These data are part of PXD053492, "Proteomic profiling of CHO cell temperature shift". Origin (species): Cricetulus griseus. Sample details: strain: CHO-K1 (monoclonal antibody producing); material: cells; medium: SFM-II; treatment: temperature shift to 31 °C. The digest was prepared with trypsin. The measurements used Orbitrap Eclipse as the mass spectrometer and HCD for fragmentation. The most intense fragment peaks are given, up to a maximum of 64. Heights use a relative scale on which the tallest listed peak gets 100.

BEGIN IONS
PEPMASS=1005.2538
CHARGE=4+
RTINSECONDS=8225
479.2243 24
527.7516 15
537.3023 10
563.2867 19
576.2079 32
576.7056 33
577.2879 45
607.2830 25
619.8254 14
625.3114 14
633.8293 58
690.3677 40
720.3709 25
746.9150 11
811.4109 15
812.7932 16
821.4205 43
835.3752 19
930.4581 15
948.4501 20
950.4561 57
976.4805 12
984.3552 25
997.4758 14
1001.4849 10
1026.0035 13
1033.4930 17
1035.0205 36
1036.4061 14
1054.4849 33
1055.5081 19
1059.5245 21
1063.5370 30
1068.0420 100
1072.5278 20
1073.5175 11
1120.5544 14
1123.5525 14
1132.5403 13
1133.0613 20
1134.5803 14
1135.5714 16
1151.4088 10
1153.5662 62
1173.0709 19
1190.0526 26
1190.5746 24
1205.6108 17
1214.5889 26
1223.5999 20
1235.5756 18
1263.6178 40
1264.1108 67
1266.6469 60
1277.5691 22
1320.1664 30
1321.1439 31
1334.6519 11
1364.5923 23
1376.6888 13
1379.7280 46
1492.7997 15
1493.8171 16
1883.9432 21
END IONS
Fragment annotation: y4 = 479.2243, y5 +Q = 607.2830, y6 +I = 720.3709, y7 +T = 821.4205, y8 +E = 950.4561, y9 +L = 1063.5370, y10 +A = 1134.5803, y11 +A = 1205.6108, y12 +E = 1334.6519, y19(2+) = 1068.0420, y20(2+) +E = 1132.5403, y21(2+) +D = 1190.0526, y22(2+) +F = 1263.6178, y23(2+) +I = 1320.1664, y24(2+) +I = 1376.6888, b7 = 811.4109, b9 +GE = 997.4758, b10 +G = 1054.4849, b10(2+) = 527.7516, b11 +V = 1153.5662, b11(2+) = 577.2879, b12 +L = 1266.6469, b12(2+) = 633.8293, b13 +I = 1379.7280, b13(2+) = 690.3677, b14 +I = 1492.7997, b14(2+) = 746.9150, b17 +FDE = 1883.9432, y19-NH3(2+) = 1059.5245, y20-H2O(2+) = 1123.5525, b11-H2O = 1135.5714, b12-NH3(2+) = 625.3114, PPVDK internal = 537.3023, y22(2+) 13C = 1264.1108
Putative IDs:
1. FHGILDQGEGVLIIFDEPPVDKTYEAALETIQNMSK	0.99
Elemental formula: C181H281N43O58S
Calculated monoisotopic mass: 4017.0081 Da
Mass error: -5.5 ppm
Bonds covered: 19 of 35
Stretches of unproven order: F1-Q7, G8-E9, P18-Y24, N33-K36